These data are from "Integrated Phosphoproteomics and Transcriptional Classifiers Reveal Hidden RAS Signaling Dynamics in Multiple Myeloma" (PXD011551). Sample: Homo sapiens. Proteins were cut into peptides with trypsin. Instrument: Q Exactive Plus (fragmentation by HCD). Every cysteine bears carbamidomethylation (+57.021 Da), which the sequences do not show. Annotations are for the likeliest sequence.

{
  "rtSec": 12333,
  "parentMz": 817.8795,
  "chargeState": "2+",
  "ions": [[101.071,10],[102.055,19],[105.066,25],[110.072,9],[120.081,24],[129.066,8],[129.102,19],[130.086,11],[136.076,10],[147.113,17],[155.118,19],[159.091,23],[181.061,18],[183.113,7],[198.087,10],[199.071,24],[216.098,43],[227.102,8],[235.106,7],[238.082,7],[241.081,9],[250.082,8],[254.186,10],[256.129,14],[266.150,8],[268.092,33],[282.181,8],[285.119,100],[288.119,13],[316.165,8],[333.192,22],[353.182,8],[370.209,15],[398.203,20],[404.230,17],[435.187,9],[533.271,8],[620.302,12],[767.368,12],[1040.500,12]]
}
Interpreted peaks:
* 147.113 = y1
* 333.192 = y2
* 404.230 = y3
* 533.271 = y4
* 620.302 = y5
* 767.368 = y6
* 1040.500 = y9
* 216.098 = b2
* 129.102 = y1-H2O
* 130.086 = y1-NH3
* 316.165 = y2-NH3
* 198.087 = b2-H2O
* 199.071 = b2-NH3
* 285.119 = b3-H3PO4
* 398.203 = b4-H3PO4
* 235.106 = FS internal
* 288.119 = SEA internal
* 435.187 = FSEA internal
* 101.071 = imm(Q)
* 102.055 = imm(E)
* 120.081 = imm(F)
* 159.091 = imm(W)
Sequence: SQS[Phospho]IVSSVFSEAWK
Chance of being right: 0.90
Other candidates: nothing close
Calculated mass: 1633.7389 Da
Error: +3.4 ppm
Matched intensity: 66%
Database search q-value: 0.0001
From protein: Ras-associated and pleckstrin homology domains-containing protein 1 (RAPH1, Q70E73)
Protein's organism: Homo sapiens
Precursor neutral mass: 1633.744 Da